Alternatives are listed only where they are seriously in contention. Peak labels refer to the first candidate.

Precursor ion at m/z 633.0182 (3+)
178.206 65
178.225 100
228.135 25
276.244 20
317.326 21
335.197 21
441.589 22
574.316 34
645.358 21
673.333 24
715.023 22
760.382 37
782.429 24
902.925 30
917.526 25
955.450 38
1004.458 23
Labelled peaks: y5 at 574.316; y6 at 645.358; y7 at 760.382; b8 at 782.429
Interpretation: AGLSKLPDLK[+114.0429]DAEAVQK [90%]
PTMs: a diglycine remnant of ubiquitin on K10
Bond coverage: 4 of 16
Protein match: Mitochondrial import receptor subunit TOM20 homolog (TOMM20, Q15388)
Residues: 52-68
Species: Homo sapiens
Residues whose order the peaks leave open: A1-D8, L9-K10, E13-K17

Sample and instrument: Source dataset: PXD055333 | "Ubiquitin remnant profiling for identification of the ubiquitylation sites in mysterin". The sample derives from Homo sapiens. Digestion enzyme: trypsin. Instrument: Orbitrap Fusion Lumos, HCD.